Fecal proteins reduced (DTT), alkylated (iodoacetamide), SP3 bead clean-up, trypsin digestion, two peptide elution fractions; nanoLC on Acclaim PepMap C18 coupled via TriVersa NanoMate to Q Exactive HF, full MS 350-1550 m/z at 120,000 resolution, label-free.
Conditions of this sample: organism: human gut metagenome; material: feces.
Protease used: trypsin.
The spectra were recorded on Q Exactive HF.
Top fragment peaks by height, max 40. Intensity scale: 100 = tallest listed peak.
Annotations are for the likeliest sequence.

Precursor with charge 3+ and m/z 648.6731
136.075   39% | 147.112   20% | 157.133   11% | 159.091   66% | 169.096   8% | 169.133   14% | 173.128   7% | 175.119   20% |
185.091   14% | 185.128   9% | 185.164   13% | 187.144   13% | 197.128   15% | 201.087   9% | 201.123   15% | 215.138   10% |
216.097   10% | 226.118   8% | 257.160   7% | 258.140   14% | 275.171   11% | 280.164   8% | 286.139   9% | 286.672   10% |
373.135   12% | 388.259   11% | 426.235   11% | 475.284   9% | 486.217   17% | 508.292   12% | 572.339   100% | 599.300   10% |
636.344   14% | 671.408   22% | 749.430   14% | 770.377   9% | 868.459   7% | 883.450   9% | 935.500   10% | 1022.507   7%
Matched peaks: 147.112 -> y1 +K; 275.171 -> y2 +Q; 388.259 -> y3 +L; 475.284 -> y4 +S; 572.339 -> y5 +P; 286.672 -> y5++; 671.408 -> y6 +V; 286.139 -> b3 +IGD; 486.217 -> b5 +EA; 599.300 -> b6 +L; 257.160 -> y2-H2O; 157.133 -> int. AL-CO; 169.133 -> int. VP-CO; 173.128 -> int. SL-CO; 185.091 -> int. PS; 185.128 -> int. AL; 197.128 -> int. VP; 201.087 -> int. EA; 201.123 -> int. SL; 216.097 -> int. GTG; 373.135 -> int. GDEA; 426.235 -> int. PSLQ; 159.091 -> imm. W
Suggested sequence: IGDEALVSGTGSWVPSLQK
Confidence: 99%
Modified residues: none; Formula: C86H138N22O29; Precursor error: -1.3 ppm; Cleavages seen: 9 of 18; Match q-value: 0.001; Residues the ladder does not order: I1-D3, E4-A5, V7-W13